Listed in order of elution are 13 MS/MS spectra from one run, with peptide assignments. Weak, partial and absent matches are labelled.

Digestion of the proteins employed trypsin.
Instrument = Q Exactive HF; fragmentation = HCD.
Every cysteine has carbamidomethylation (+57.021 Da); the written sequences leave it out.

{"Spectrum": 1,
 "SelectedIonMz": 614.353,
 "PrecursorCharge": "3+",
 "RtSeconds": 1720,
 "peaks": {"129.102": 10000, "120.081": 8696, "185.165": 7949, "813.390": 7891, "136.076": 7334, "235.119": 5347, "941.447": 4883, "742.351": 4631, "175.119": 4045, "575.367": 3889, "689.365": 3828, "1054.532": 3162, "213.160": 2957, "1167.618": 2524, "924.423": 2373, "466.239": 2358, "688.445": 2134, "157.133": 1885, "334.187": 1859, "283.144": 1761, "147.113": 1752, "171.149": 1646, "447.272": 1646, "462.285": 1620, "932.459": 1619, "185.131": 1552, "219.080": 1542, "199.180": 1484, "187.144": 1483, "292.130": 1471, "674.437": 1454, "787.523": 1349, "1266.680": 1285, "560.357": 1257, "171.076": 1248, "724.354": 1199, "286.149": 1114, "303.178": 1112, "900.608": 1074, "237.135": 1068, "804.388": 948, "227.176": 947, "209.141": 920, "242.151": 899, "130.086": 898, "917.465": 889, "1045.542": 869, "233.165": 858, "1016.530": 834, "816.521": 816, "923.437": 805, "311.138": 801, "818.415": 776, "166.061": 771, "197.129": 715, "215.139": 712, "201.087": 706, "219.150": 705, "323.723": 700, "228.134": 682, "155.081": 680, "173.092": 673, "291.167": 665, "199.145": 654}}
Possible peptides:
1. VLKPHVLLQAEFYQR	confident
Peak assignments:
120.081 immonium F
185.165 a2
813.390 y6
136.076 immonium Y
235.119 int(PH)
941.447 y7
742.351 y5
175.119 y1
575.367 b5
1054.532 y8
213.160 b2
1167.618 y9
924.423 y7-NH3
466.239 y3
334.187 int(PHV)
283.144 int(FY-CO)
447.272 int(PHVL)
462.285 int(KPHV)
199.180 int(LL-CO)
292.130 int(YQ)
674.437 b6
787.523 b7
1266.680 y10
560.357 int(PHVLL)
286.149 y2-NH3
303.178 y2
900.608 b8
237.135 int(HV)
227.176 int(LL)
209.141 int(HV-CO)
242.151 int(LQ)
923.437 y7-H2O
311.138 int(FY)
201.087 int(AE)
173.092 int(AE-CO)

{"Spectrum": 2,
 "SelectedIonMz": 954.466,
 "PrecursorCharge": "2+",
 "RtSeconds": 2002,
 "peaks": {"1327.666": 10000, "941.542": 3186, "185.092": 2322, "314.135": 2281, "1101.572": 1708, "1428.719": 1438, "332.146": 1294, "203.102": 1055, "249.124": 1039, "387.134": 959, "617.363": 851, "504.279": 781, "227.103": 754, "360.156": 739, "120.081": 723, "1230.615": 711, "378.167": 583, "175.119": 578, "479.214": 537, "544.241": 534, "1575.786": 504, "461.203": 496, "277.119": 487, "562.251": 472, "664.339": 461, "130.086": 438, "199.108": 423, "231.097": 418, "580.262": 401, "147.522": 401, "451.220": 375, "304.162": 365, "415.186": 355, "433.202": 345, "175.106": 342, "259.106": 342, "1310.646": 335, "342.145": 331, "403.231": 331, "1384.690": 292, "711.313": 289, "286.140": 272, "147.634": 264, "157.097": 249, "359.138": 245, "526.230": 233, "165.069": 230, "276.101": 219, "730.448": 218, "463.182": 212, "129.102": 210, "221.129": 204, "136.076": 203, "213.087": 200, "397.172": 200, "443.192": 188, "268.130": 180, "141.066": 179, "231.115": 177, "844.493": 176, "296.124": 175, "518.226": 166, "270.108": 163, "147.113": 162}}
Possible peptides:
1. TTEFTPECPNILTVER at M+1	confident
Protein match: alpha-glucosidase (SI, A0A8V0X7U5)
Peak assignments:
1327.666 y11
941.542 y8
185.092 b2-H2O
314.135 b3-H2O
1101.572 y9
1428.719 y12
332.146 b3
203.102 b2
249.124 int(FT)
387.134 int(PEC)
617.363 y5
504.279 y4
227.103 int(PE)
360.156 int(TEF-H2O)
120.081 immonium F
1230.615 y10
378.167 int(TEF)
175.119 y1
479.214 b4
1575.786 y13
461.203 b4-H2O
277.119 int(EF)
562.251 b5-H2O
664.339 y11^2+
199.108 int(TP)
231.097 int(TE)
580.262 b5
451.220 a4
304.162 y2
175.106 a2
259.106 int(EF-H2O)
1310.646 y11-NH3
403.231 y3
711.313 int(PECPNI)
730.448 y6
221.129 int(FT-CO)
213.087 int(TE-H2O)
231.115 int(FT-H2O)
844.493 y7

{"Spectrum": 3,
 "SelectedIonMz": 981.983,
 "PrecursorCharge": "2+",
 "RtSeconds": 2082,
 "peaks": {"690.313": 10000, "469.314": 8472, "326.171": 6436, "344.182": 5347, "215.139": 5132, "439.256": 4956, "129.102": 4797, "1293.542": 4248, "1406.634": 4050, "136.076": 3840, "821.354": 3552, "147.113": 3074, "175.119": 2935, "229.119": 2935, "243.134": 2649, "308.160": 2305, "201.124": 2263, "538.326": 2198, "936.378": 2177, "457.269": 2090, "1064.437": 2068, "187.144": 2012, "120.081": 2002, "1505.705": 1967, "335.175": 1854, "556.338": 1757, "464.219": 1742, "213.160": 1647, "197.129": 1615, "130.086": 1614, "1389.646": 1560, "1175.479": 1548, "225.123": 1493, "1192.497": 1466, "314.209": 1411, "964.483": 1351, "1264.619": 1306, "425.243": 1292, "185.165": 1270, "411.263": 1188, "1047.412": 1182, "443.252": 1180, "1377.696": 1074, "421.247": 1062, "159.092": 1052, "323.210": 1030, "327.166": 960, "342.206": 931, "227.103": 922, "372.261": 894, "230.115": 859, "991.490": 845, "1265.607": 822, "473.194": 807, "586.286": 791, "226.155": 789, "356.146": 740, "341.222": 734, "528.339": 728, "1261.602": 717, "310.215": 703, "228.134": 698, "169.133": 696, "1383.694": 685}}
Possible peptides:
1. ELTIVLTQQDMPEEGMK at M+1	confident
Peak assignments:
690.313 y6
326.171 b3-H2O
344.182 b3
215.139 a2
439.256 b4-H2O
129.102 y1-H2O
1293.542 y11
1406.634 y12
821.354 y7
147.113 y1
243.134 b2
538.326 b5-H2O
936.378 y8
457.269 b4
1064.437 y9
1505.705 y13
335.175 y3
556.338 b5
464.219 y4
213.160 int(IV)
130.086 y1-NH3
1175.479 y10-NH3
225.123 b2-H2O
1192.497 y10
314.209 int(TIV)
185.165 int(IV-CO)
1047.412 y9-NH3
227.103 int(PE)
230.115 int(TQ)
356.146 int(PEE)
528.339 a5

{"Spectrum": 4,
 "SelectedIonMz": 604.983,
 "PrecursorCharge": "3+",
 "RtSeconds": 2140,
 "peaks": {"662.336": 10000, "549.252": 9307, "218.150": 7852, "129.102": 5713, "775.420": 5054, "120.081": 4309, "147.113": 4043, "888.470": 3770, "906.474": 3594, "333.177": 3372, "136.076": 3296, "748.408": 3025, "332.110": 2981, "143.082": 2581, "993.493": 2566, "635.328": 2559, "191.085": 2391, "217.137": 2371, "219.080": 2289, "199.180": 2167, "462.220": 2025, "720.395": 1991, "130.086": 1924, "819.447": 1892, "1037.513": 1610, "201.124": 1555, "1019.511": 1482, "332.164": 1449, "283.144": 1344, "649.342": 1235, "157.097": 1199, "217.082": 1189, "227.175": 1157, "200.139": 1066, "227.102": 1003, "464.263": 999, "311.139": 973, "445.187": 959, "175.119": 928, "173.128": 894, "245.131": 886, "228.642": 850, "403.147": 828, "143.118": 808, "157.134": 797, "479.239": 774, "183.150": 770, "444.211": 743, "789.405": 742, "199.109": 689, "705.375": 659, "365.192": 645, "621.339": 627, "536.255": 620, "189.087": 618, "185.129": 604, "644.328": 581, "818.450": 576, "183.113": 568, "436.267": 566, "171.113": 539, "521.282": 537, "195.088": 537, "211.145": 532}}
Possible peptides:
1. VGLGHGNLASMLLSEDAK at M+1	confident
Peak assignments:
662.336 y6
549.252 y5
218.150 y2
129.102 a2
775.420 y7
147.113 y1
888.470 b10-H2O
906.474 b10
333.177 y3
748.408 b8
332.110 int(SED)
993.493 y9
635.328 b7
191.085 int(SM-CO)
217.137 int(ML-CO)
219.080 int(SM)
199.180 int(LL-CO)
462.220 y4
130.086 y1-NH3
819.447 b9
1037.513 b11
201.124 y2-NH3
1019.511 b11-H2O
332.164 int(SML)
157.097 b2
217.082 int(SE)
227.175 int(LL)
200.139 y2-H2O
464.263 b5
245.131 int(ML)
403.147 int(SEDA)
143.118 int(GL-CO)
157.134 int(LA-CO)
444.211 y4-H2O
365.192 int(GLGH)
189.087 int(SE-CO)
185.129 int(LA)
644.328 y6-H2O
436.267 a5
171.113 int(GL)
521.282 b6
195.088 int(GH)

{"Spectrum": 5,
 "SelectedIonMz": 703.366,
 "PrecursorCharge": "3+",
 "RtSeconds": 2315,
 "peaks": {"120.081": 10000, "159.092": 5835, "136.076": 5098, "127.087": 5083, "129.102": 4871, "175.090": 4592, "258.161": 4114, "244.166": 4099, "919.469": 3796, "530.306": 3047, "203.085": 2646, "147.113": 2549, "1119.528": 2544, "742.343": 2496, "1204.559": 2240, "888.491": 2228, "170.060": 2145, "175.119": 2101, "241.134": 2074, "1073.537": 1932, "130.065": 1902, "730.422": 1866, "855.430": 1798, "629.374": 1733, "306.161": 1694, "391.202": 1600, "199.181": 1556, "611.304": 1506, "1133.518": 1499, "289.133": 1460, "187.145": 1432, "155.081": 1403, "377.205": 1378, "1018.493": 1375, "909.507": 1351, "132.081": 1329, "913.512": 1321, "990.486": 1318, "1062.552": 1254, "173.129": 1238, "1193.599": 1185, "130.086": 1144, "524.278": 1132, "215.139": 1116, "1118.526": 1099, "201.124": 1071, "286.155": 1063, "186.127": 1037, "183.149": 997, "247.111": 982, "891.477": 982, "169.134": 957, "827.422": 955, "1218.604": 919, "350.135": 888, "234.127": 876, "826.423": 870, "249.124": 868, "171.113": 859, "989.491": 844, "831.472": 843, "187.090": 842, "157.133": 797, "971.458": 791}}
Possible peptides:
1. FEFRPLEPGFGTTVGNALR	tentative
Peak assignments:
120.081 immonium F
919.469 b7
530.306 y5
888.491 y9
175.119 y1
1073.537 b9
730.422 y7
629.374 y6
891.477 a7
249.124 a2
831.472 y8

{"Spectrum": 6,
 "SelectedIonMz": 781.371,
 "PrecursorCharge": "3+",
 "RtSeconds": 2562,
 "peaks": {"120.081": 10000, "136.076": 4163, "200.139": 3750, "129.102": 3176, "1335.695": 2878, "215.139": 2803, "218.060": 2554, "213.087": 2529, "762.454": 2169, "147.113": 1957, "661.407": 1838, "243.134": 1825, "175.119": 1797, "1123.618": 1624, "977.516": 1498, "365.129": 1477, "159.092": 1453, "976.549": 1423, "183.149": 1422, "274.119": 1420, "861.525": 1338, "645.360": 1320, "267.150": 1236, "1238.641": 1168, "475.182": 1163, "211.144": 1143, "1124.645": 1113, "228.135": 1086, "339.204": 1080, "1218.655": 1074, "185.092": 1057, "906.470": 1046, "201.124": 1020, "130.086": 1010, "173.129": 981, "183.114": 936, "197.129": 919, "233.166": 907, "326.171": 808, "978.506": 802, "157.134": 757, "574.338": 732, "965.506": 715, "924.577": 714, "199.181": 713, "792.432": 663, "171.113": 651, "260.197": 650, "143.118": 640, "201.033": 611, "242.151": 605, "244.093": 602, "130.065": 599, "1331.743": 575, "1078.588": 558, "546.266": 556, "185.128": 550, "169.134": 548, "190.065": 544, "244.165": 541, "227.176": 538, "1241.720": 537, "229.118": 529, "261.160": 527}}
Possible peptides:
1. GCFIDPLQSNTMANFAANELK at M+1	fairly confident
Peak assignments:
120.081 immonium F
129.102 y1-H2O
218.060 b2
147.113 y1
977.516 y9
365.129 b3
645.360 y6
339.204 int(PLQ)
906.470 y8
130.086 y1-NH3
326.171 int(IDP)
792.432 y7
260.197 y2
546.266 y10-NH3^2+
190.065 a2

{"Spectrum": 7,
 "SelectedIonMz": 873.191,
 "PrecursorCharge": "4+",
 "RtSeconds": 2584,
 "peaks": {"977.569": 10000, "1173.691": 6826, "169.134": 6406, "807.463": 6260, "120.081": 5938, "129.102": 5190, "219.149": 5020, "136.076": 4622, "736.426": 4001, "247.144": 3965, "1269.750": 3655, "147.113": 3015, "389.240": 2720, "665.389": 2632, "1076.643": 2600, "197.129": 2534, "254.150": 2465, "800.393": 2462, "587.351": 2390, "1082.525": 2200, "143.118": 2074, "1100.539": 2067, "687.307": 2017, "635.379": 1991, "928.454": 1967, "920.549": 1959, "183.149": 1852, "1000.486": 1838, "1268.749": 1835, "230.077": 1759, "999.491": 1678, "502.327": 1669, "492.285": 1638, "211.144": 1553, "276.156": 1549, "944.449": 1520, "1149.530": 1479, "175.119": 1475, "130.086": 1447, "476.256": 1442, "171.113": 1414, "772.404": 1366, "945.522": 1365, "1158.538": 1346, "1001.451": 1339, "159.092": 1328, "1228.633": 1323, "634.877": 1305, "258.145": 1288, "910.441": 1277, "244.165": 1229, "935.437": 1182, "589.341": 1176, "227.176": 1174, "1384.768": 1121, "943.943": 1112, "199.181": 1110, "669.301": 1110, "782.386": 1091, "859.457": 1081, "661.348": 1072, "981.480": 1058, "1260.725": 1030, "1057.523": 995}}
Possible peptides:
1. ESGYLHIQATKPDTAGCGLNDSPVGLAAYILEK at M+1	confident
Protein match: Epoxide hydrolase 1 (EPHX1L, E1C7F4)
Peak assignments:
977.569 y9
1173.691 y11
169.134 int(PV-CO)
807.463 y7
129.102 y1-H2O
136.076 immonium Y
736.426 y6
147.113 y1
389.240 y3
665.389 y5
1076.643 y10
197.129 int(PV)
254.150 int(PVG)
800.393 b7
587.351 y11^2+
1082.525 y21^2+
143.118 int(GL-CO)
1100.539 b10
687.307 b6
928.454 b8
920.549 y8
1000.486 b19^2+
230.077 int(ND)
999.491 b9
502.327 y4
276.156 y2
944.449 b18^2+ M+1
1149.530 b22-H2O^2+
130.086 y1-NH3
171.113 int(GL)
772.404 a7
1158.538 b22^2+
1228.633 b11
258.145 y2-H2O
910.441 b8-H2O
935.437 b18-NH3^2+
227.176 int(IL)
943.943 b18^2+
199.181 int(IL-CO)
669.301 b6-H2O
782.386 b7-H2O
981.480 b9-H2O
1260.725 y12

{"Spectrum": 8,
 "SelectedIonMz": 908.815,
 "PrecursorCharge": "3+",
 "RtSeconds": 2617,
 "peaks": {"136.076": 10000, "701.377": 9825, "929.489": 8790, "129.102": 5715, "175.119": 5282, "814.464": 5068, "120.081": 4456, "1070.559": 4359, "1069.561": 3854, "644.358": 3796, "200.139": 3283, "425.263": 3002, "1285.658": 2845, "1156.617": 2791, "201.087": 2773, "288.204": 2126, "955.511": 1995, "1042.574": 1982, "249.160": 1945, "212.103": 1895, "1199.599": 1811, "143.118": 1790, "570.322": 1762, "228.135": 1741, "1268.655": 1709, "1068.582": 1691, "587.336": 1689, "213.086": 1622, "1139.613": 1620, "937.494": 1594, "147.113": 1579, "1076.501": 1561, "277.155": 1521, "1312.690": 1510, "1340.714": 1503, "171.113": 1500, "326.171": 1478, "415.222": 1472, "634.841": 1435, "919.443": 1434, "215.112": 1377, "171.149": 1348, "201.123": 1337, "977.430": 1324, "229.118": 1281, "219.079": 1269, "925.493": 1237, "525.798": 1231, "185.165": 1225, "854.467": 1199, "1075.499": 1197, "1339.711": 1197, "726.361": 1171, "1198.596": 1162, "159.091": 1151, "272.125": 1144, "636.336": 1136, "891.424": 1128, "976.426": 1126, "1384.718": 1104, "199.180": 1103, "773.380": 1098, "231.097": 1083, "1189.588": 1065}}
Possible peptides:
1. ETIAKPDVTLAEAVENIDIGGPAMIR at M+1	confident
Peak assignments:
701.377 y7
929.489 y9
175.119 y1
814.464 y8
644.358 y6
200.139 int(AK)
1285.658 y12
1156.617 y11
201.087 int(AE)
288.204 y2
955.511 b9
1042.574 y10
212.103 int(GGP)
143.118 int(AV-CO)
570.322 b11^2+
228.135 int(NI)
1068.582 b10
587.336 y5
213.086 b2-H2O
937.494 b9-H2O
1340.714 b13 M+1
171.113 int(AV)
326.171 b3-H2O
415.222 b4
634.841 b12^2+
201.123 int(VT)
229.118 int(VE)
525.798 b10-H2O^2+
854.467 b8
1339.711 b13
272.125 int(AEA)
1384.718 y13
231.097 b2

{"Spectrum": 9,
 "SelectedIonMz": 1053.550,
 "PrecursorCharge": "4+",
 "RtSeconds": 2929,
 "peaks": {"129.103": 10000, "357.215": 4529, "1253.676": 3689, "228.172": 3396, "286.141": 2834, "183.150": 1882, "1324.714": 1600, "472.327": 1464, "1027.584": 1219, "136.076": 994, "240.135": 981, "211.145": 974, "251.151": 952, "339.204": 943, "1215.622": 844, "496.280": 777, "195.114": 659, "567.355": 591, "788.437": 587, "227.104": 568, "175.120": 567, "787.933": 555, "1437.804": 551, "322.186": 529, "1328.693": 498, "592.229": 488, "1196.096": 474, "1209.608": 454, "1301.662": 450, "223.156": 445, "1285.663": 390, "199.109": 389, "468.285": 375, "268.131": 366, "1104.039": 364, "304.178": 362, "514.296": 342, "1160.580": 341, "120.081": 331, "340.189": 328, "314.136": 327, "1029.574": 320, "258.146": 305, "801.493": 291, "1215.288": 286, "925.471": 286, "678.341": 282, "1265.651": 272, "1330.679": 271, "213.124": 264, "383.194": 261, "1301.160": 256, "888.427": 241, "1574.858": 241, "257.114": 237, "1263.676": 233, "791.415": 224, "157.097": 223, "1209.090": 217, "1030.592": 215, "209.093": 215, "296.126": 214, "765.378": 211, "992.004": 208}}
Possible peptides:
1. VKEPLPSEYDLFHEGQILYTYLHLAPEPELTDALLR at M+1	fairly confident
Peak assignments:
357.215 b3
1253.676 y11
228.172 b2
1324.714 y12
472.327 y4
1027.584 y9
136.076 immonium Y
240.135 int(KE-H2O)
211.145 b2-NH3
251.151 int(LH)
339.204 b3-H2O
1215.622 y31^3+ M+1
567.355 b5
788.437 y14^2+ M+1
227.104 int(EP)
175.120 y1
787.933 y14^2+
1437.804 y13
592.229 int(PSEYD)
223.156 int(LH-CO)
199.109 int(EP-CO)
468.285 int(KEPL)
514.296 y9^2+
120.081 immonium F
340.189 b3-NH3
314.136 int(PSE)
258.146 int(KE)
801.493 y7
1215.288 y31^3+
1574.858 y14
209.093 int(EP-H2O)
296.126 int(PSE-H2O)
992.004 b17^2+

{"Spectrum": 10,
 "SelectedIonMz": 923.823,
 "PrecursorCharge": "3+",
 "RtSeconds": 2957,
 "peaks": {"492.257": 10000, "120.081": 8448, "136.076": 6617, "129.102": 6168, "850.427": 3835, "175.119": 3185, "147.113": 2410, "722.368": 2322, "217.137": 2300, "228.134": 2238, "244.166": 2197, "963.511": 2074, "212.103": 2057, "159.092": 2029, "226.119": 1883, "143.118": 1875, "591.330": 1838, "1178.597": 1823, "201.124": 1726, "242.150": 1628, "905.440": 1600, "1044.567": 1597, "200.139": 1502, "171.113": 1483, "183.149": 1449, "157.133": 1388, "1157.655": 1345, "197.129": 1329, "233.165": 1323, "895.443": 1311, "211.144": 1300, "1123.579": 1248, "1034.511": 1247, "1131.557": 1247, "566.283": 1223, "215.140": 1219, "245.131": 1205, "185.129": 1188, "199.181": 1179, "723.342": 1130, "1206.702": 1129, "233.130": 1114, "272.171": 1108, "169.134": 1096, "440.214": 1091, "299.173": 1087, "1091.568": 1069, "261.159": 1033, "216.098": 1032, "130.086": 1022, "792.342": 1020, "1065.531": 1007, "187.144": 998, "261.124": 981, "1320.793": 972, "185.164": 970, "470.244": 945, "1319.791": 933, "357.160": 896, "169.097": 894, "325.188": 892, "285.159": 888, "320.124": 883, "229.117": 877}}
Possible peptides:
1. KYPNLDISILFGDLSQIQMVPYGR at M+2	fairly confident
Peak assignments:
492.257 y4
120.081 immonium F
136.076 immonium Y
850.427 y7
175.119 y1
722.368 y6
963.511 y8
591.330 y5
1178.597 y10
1044.567 b9
1157.655 b10
440.214 int(PNLD)
1091.568 y9
325.188 int(PNL)
320.124 int(FGD)

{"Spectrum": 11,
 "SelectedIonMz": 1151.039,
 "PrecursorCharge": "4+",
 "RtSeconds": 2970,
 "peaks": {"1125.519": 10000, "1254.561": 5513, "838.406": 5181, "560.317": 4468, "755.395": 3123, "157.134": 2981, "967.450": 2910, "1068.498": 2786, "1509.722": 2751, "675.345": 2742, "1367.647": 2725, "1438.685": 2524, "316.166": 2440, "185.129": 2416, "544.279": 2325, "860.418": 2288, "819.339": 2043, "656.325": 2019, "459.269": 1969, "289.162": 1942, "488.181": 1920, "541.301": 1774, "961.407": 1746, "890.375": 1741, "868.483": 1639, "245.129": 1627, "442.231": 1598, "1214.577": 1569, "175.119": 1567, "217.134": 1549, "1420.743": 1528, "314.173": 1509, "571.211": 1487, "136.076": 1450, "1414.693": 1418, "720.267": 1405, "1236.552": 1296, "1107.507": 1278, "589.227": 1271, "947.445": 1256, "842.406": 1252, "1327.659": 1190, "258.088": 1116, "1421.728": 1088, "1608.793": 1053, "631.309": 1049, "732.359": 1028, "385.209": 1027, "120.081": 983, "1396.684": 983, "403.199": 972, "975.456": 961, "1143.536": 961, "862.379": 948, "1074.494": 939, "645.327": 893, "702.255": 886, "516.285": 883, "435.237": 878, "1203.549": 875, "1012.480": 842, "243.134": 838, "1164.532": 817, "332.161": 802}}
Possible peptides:
1. AIEAGVDVIDCALSPFALDTSQPCTETMVAALEGTEYDTGLNR	fairly confident
Peak assignments:
1125.519 y10
1254.561 y11
838.406 y7
560.317 y5
755.395 b8
157.134 a2
967.450 y8
1068.498 y9
1509.722 y14
675.345 y6
1367.647 y12
1438.685 y13
316.166 int(PFA)
185.129 b2
544.279 int(PFALD)
656.325 b7
459.269 y4
289.162 y2
488.181 int(PCTE)
541.301 b6
868.483 b9
245.129 int(PF)
442.231 b5
1214.577 b12
175.119 y1
217.134 int(PF-CO)
314.173 b3
136.076 immonium Y
1414.693 b14
720.267 int(PCTETM)
1236.552 y11-H2O
1107.507 y10-H2O
589.227 int(PCTET)
1327.659 b13
1608.793 y15
385.209 b4
120.081 immonium F
1396.684 b14-H2O
403.199 int(SPFA)
1143.536 b11
645.327 int(PFALDT)
243.134 int(IE)
1164.532 y21^2+
332.161 int(SPF)

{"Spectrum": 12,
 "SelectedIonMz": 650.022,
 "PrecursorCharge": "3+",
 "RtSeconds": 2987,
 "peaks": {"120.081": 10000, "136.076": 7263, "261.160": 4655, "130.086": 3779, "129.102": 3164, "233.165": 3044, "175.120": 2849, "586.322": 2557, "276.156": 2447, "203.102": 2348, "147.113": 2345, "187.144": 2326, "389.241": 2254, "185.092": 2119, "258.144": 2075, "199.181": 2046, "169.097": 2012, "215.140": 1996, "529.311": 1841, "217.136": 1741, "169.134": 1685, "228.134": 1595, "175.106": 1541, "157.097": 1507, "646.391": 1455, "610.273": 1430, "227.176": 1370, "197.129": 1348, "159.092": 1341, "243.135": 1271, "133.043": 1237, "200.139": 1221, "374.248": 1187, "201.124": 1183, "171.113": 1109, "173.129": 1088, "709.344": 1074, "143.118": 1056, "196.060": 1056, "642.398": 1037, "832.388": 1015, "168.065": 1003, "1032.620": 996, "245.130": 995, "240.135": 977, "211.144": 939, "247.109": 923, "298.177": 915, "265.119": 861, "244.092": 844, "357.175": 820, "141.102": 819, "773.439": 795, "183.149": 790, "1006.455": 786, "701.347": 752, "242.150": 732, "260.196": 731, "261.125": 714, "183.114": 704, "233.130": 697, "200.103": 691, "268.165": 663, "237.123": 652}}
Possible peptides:
1. NLGQVLGLCAFMLGLSPR at M+2	tentative
Peak assignments:
120.081 immonium F
175.120 y1
529.311 y5
228.134 b2
133.043 immonium C(cam)
200.139 a2
642.398 y6
773.439 y7

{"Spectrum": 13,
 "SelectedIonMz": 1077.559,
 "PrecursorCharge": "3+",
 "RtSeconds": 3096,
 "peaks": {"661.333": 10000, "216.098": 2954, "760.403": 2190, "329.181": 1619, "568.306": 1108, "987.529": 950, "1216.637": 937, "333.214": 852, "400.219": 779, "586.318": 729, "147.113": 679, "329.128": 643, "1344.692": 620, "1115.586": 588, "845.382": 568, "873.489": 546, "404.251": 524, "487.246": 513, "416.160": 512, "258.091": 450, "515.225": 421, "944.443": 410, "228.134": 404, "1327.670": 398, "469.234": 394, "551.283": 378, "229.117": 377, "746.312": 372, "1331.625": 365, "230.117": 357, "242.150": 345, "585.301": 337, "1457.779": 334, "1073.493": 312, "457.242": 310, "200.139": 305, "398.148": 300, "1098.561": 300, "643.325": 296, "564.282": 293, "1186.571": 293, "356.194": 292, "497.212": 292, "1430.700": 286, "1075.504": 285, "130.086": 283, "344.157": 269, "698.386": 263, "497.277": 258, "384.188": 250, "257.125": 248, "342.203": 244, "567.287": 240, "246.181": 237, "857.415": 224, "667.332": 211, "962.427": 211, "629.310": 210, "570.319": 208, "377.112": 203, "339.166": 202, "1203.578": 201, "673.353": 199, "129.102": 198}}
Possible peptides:
1. TNIASVSECIQQVVELLQTQNIVPCASVK at M+2	confident
Protein match: 3'-phosphoadenosine 5'-phosphosulfate synthase 2 (PAPSS2, A0A8V0ZJE4)
Peak assignments:
661.333 y6
216.098 b2
760.403 y7
329.181 b3
568.306 b6-H2O
987.529 y9
1216.637 y11
333.214 y3
400.219 b4
586.318 b6
147.113 y1
329.128 int(PCA)
1344.692 y12
1115.586 y10
873.489 y8
404.251 y4
487.246 b5
416.160 int(PCAS)
258.091 int(PC)
515.225 int(PCASV)
228.134 int(NI)
1327.670 y12-NH3
229.117 int(VE)
1331.625 b12
242.150 int(IQ)
1457.779 y13
457.242 int(TQNI)
200.139 int(NI-CO)
1098.561 y10-NH3
643.325 y6-H2O
564.282 y5
356.194 int(QQV)
1430.700 b13
1075.504 b10
130.086 y1-NH3
344.157 int(TQN)
257.125 int(QQ)
342.203 int(VEL)
246.181 y2
962.427 b9
377.112 int(SEC)
1203.578 b11
673.353 b7
129.102 y1-H2O